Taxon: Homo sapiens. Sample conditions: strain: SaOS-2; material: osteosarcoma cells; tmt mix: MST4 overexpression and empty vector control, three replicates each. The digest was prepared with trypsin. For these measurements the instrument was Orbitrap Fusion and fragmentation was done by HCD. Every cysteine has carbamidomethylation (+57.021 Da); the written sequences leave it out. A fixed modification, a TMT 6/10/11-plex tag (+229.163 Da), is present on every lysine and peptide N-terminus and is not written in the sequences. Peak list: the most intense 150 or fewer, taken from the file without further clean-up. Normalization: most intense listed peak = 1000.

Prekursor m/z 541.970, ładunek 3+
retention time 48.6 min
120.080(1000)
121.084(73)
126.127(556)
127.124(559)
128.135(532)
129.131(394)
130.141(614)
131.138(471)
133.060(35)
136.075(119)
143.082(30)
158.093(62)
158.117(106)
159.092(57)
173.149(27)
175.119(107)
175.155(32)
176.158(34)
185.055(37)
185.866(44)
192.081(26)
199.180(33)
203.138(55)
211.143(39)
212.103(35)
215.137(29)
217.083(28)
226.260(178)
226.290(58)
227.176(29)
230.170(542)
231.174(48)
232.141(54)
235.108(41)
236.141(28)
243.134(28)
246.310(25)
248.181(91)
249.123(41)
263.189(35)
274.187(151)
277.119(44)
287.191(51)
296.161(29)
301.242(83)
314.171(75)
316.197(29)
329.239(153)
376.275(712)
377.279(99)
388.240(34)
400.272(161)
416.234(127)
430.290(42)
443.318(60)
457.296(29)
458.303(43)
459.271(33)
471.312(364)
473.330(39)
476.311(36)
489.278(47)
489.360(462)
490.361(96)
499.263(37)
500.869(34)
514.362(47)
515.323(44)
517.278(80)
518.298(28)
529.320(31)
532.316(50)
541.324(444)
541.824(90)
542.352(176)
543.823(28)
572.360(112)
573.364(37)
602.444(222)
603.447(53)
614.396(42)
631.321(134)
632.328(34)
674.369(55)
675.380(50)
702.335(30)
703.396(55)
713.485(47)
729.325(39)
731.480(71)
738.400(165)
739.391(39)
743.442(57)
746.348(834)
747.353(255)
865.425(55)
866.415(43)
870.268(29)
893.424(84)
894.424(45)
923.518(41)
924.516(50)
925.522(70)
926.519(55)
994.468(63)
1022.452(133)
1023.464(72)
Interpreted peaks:
120.080: immonium F
121.084: immonium F M+1
126.127: tag reporter
127.124: tag reporter
128.135: tag reporter
129.131: tag reporter
130.141: tag reporter
131.138: tag reporter
199.180: internal LL-CO
215.137: internal EL-CO
227.176: internal LL
230.170: tag ion
231.174: tag ion M+1
243.134: internal EL
249.123: internal FE-CO
277.119: internal FE
287.191: b1
376.275: y1
377.279: y1 M+1
388.240: a2
416.234: b2
489.278: a3
489.360: y2
490.361: y2 M+1
499.263: b3-H2O
517.278: b3
602.444: y3
603.447: y3 M+1
631.321: b4
632.328: b4 M+1
713.485: y4-H2O
729.325: b5-NH3
731.480: y4
746.348: b5
747.353: b5 M+1
865.425: a6
893.424: b6
894.424: b6 M+1
994.468: a7
1022.452: b7
1023.464: b7 M+1
Candidate: GETNDFELLK
Match probability: 99%
Formula: C67[13C]8H120N14[15N]2O23
Theoretical neutral mass: 1622.8921 Da
Explained intensity: 66%
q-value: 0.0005
Precursor neutral mass: 1622.888 Da
Residues the ladder does not order: none